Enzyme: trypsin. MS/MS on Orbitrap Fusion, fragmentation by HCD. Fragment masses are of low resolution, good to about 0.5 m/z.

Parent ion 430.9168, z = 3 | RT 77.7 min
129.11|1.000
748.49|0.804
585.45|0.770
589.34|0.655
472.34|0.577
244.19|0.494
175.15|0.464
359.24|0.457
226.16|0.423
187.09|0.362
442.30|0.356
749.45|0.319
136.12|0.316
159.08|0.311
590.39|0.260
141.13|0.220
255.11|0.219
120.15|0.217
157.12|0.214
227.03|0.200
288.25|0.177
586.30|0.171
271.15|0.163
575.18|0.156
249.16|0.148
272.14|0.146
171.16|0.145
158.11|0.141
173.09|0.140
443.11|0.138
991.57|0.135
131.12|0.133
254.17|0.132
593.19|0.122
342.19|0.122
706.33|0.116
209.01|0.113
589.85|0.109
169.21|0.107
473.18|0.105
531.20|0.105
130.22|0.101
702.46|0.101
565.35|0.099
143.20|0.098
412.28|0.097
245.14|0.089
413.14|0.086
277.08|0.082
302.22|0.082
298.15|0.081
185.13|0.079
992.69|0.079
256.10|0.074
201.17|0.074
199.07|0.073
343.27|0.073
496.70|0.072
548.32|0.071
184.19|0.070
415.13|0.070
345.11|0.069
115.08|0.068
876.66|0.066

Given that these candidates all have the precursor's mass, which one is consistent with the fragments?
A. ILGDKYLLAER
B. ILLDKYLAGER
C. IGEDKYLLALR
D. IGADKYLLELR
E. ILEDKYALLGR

C fits best. Series b and y, matched ions: 4 for A, 3 for B, 14 for C, 5 for D and 5 for E.

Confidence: 99%
Peaks accounted for: 175.15 -> y(1), 288.25 -> y(2), 359.24 -> y(3), 472.34 -> y(4), 585.45 -> y(5), 748.49 -> y(6), 876.66 -> y(7), 991.57 -> y(8), 589.34 -> y(10)(2+), 171.16 -> b(2), 415.13 -> b(4), 706.33 -> b(6), 157.12 -> y(1)-H2O, 271.15 -> y(2)-NH3, 342.19 -> y(3)-NH3, 143.20 -> a(2), 136.12 -> imm(Y), 473.18 -> y(4) isotope, 586.30 -> y(5) isotope, 749.45 -> y(6) isotope, 992.69 -> y(8) isotope